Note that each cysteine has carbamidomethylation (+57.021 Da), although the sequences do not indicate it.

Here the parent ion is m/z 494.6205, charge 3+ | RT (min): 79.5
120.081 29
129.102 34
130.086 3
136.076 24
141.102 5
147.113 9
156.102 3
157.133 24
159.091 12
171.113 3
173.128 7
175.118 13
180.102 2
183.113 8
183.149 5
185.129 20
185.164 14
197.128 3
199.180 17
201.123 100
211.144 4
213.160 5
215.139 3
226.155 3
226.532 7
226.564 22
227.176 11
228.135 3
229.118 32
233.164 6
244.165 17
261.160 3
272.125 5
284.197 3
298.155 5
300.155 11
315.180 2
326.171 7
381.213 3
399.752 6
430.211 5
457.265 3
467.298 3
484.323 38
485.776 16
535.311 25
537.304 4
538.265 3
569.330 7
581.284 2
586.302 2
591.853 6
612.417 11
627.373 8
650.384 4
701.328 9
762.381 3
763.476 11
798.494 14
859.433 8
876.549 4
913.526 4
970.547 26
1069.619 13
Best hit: DLAIVGDWKPIVR 99%
Mods: none
Mass error: -0.4 ppm
Share of listed intensity explained: 60%
Bond coverage: 9 of 12
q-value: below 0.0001
Protein's organism: Fervidobacterium pennivorans
Measured neutral mass: 1480.840 Da
Specificity: one end was not made by the enzyme
Order taken from the database: D1-L2, P10-V12
Assigned peaks: 201.123 -> a2, 484.323 -> y4, 229.118 -> b2, 970.547 -> y8, 535.311 -> y9++, 157.133 -> int LA-CO, 185.129 -> int LA, 485.776 -> y8++, 798.494 -> y6, 185.164 -> int IV-CO, 1069.619 -> y9, 175.118 -> y1, 159.091 -> imm(W), 300.155 -> b3, 612.417 -> y5, 627.373 -> y11++, 569.330 -> b6, 591.853 -> y10++, 399.752 -> y6++, 213.160 -> int IV, 272.125 -> int VGD, 183.149 -> int PI-CO, 913.526 -> y7, 211.144 -> int PI, 226.155 -> int KP, 457.265 -> y7++, 284.197 -> int AIV, 467.298 -> y4-NH3, 315.180 -> int WK

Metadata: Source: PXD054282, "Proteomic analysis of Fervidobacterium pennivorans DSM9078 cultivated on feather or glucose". The sample originates from Fervidobacterium pennivorans DSM 9078. Sample details: strain: DSM 9078; genome: CP003260. The peptides come from proteins digested with trypsin. Acquisition was done on Orbitrap Exploris 480.